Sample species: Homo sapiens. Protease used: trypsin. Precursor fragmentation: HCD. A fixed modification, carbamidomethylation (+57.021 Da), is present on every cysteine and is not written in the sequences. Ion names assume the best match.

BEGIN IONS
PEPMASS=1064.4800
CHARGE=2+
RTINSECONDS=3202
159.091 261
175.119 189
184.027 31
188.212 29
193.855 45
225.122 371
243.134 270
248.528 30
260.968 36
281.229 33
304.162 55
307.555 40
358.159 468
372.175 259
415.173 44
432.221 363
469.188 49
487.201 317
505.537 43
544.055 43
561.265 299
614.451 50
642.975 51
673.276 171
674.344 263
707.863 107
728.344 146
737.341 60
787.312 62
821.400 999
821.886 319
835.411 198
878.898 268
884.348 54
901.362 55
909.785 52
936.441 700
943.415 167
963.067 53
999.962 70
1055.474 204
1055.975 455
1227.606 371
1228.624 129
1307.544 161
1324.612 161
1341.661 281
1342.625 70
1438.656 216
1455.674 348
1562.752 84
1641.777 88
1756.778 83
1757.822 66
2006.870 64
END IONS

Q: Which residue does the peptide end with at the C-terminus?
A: Arginine, i.e. R.

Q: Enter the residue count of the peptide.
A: 16 amino acid residues.

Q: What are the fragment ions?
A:
mz,ion
159.091,Imm-W
175.119,y1
225.122,b2-H2O
243.134,b2
304.162,y2
358.159,IED internal
372.175,b3
415.173,WNN internal
432.221,y3
469.188,b4-H2O
487.201,b4
561.265,y4
673.276,b5
674.344,y5
728.344,y11 2+
787.312,b6
821.400,y6
878.898,y13 2+
884.348,b7-NH3
901.362,b7
936.441,y7
943.415,y14 2+
999.962,y15 2+
1055.474,precursor-H2O 2+
1055.975,precursor-NH3 2+
1227.606,y9
1307.544,b10
1324.612,y10-NH3
1341.661,y10
1438.656,y11-NH3
1455.674,y11
1641.777,y12
1756.778,y13

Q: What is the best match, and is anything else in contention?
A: [Acetyl]-SIEDWNNYKDFLEQER
Confidence: almost certain, 99%